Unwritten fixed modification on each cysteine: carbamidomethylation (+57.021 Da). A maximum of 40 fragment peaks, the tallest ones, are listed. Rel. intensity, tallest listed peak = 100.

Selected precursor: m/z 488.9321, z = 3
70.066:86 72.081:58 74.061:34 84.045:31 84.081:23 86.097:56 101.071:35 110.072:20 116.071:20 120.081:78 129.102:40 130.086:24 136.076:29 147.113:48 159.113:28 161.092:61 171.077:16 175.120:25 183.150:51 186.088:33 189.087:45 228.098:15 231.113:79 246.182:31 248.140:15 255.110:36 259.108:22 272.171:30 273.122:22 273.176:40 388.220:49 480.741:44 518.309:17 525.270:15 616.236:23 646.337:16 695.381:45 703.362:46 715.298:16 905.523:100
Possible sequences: unknown
Neutral mass: 1463.774 Da

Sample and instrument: Source organism: Verticillium dahliae JR2. Mycelia grown 2 days in simulated xylem medium in light; GFP-trap pull-down; chloroform-methanol extraction; trypsin digestion with RapiGest; StageTip cleanup; LC-MS/MS on Q Exactive HF (HCD); MaxQuant/Perseus label-free analysis. Conditions of this sample: strain: JR2; material: mycelium; medium: simulated xylem medium; time: 2 days; extract: GFP pull-down eluate. The peptides come from proteins digested with trypsin. Tandem mass spectra were obtained on Q Exactive HF. Peaks come from MaxQuant's processed lists, in which most multiply charged fragments are given as 1+.